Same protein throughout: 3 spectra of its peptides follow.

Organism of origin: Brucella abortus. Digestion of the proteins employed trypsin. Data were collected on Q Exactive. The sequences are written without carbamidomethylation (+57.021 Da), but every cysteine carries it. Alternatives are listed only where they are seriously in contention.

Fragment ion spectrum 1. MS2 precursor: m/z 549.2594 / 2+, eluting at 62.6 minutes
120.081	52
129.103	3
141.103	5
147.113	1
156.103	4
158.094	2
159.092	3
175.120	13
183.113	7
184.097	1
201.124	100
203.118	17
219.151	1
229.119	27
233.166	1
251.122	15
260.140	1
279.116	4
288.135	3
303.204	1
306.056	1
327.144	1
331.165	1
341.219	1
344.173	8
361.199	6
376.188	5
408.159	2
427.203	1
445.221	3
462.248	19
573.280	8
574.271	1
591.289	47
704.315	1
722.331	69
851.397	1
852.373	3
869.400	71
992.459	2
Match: DLFMETWR (confident, 99%)
Fragment ions:
120.081	52	immonium F
129.103	3	unknown
141.103	5	unknown
147.113	1	unknown
156.103	4	unknown
158.094	2	y1-NH3
159.092	3	immonium W
175.120	13	y1
183.113	7	unknown
184.097	1	unknown
201.124	100	a2
203.118	17	unknown
219.151	1	unknown
229.119	27	b2
233.166	1	unknown
251.122	15	internal FM-CO
260.140	1	internal TW-CO
279.116	4	internal FM
288.135	3	internal TW
303.204	1	unknown
306.056	1	unknown
327.144	1	unknown
331.165	1	unknown
341.219	1	unknown
344.173	8	y2-NH3
361.199	6	y2
376.188	5	b3
408.159	2	internal FME
427.203	1	unknown
445.221	3	y3-NH3
462.248	19	y3
573.280	8	y4-H2O
574.271	1	unknown
591.289	47	y4
704.315	1	y5-H2O
722.331	69	y5
851.397	1	y6-H2O
852.373	3	y6-NH3
869.400	71	y6
992.459	2	unknown

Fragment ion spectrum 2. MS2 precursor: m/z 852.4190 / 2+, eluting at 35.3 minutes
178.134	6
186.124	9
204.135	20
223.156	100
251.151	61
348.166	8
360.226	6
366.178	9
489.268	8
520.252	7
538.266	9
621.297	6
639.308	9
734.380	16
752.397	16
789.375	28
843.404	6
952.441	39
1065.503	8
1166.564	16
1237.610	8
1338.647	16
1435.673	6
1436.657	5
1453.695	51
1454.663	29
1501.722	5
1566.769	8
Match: HIDTATIYGNEEGVGK (confident, 99%)
Fragment ions:
178.134	6	unknown
186.124	9	y2-H2O
204.135	20	y2
223.156	100	a2
251.151	61	b2
348.166	8	b3-H2O
360.226	6	y4
366.178	9	b3
489.268	8	y5
520.252	7	b5-H2O
538.266	9	b5
621.297	6	b6-H2O
639.308	9	b6
734.380	16	b7-H2O
752.397	16	b7
789.375	28	y8
843.404	6	precursor-H2O²⁺
952.441	39	y9
1065.503	8	unknown
1166.564	16	y11
1237.610	8	y12
1338.647	16	y13
1435.673	6	y14-H2O
1436.657	5	y14-NH3
1453.695	51	y14
1454.663	29	unknown
1501.722	5	unknown
1566.769	8	y15

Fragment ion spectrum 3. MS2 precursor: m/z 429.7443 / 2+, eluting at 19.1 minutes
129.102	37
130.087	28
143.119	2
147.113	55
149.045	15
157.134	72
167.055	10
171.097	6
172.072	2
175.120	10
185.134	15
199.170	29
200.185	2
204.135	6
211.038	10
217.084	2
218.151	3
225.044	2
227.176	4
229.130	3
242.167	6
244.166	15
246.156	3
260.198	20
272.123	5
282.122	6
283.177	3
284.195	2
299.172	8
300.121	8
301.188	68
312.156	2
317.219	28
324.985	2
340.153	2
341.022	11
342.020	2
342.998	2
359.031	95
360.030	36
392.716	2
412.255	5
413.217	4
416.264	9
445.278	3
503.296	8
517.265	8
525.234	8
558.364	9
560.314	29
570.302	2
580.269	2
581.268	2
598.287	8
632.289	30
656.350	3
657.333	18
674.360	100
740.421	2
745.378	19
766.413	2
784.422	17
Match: AINGSGIAR (confident, 99%)
Fragment ions:
129.102	37	unknown
130.087	28	unknown
143.119	2	unknown
147.113	55	unknown
149.045	15	unknown
157.134	72	a2
167.055	10	unknown
171.097	6	unknown
172.072	2	unknown
175.120	10	y1
185.134	15	unknown
199.170	29	unknown
200.185	2	unknown
204.135	6	unknown
211.038	10	unknown
217.084	2	unknown
218.151	3	unknown
225.044	2	unknown
227.176	4	unknown
229.130	3	y2-NH3
242.167	6	unknown
244.166	15	unknown
246.156	3	y2
260.198	20	unknown
272.123	5	unknown
282.122	6	unknown
283.177	3	unknown
284.195	2	unknown
299.172	8	b3
300.121	8	unknown
301.188	68	unknown
312.156	2	unknown
317.219	28	unknown
324.985	2	unknown
340.153	2	unknown
341.022	11	unknown
342.020	2	unknown
342.998	2	unknown
359.031	95	unknown
360.030	36	unknown
392.716	2	unknown
412.255	5	unknown
413.217	4	unknown
416.264	9	y4
445.278	3	unknown
503.296	8	y5
517.265	8	unknown
525.234	8	unknown
558.364	9	unknown
560.314	29	y6
570.302	2	unknown
580.269	2	unknown
581.268	2	unknown
598.287	8	unknown
632.289	30	unknown
656.350	3	y7-H2O
657.333	18	y7-NH3
674.360	100	y7
740.421	2	unknown
745.378	19	unknown
766.413	2	unknown
784.422	17	unknown
Probably mixed in: ILDSEPGK [z=2] - y1 147.113, y2 204.135, b2 227.176, y3 301.188, y5 517.265, y6 632.289, y7 745.378

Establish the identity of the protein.
Oxidoreductase, aldo/keto reductase family (BruAb2_0178, Q579R2).

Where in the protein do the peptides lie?
HIDTATIYGNEEGVGK (43-58), AINGSGIAR (59-67), DLFMETWR (115-122).

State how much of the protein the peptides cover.
33 of 275 residues (12%).